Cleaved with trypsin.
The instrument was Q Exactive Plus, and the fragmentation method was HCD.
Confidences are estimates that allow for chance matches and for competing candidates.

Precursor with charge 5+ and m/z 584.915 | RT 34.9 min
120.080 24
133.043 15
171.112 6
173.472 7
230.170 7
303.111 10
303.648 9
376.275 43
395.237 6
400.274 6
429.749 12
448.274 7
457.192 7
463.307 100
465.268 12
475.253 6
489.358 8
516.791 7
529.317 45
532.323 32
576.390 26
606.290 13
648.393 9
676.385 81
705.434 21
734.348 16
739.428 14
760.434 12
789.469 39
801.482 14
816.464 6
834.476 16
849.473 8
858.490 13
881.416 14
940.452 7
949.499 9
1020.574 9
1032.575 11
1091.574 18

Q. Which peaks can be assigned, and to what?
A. 120.080 (immonium F) | 133.043 (immonium C(cam)) | 230.170 (intact tag) | 303.111 (int C[+57.0215]AA) | 376.275 (y1) | 400.274 (b2) | 457.192 (int PTEE) | 463.307 (y2) | 516.791 (y7^2) | 529.317 (b3) | 576.390 (y3) | 648.393 (a4) | 676.385 (b4) | 705.434 (y4) | 789.469 (b5) | 816.464 (y5-H2O) | 834.476 (y5) | 949.499 (b6) | 1032.575 (y7) | 1091.574 (b8)

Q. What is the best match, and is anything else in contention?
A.
* [+229.1629]-GLEFLC[+57.0215]AALTQNLNNPTEELSK[+229.1629] (confidence 0.99)

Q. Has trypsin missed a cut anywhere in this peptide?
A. Zero.

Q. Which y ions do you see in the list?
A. y1, y2, y3, y4, y5 and y7.

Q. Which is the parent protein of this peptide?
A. Putative glycolipid transporter protein (CTHT_0030870, G0S465, Chaetomium thermophilum), residues 109 to 130.

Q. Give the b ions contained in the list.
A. b2, b3, b4, b5, b6 and b8.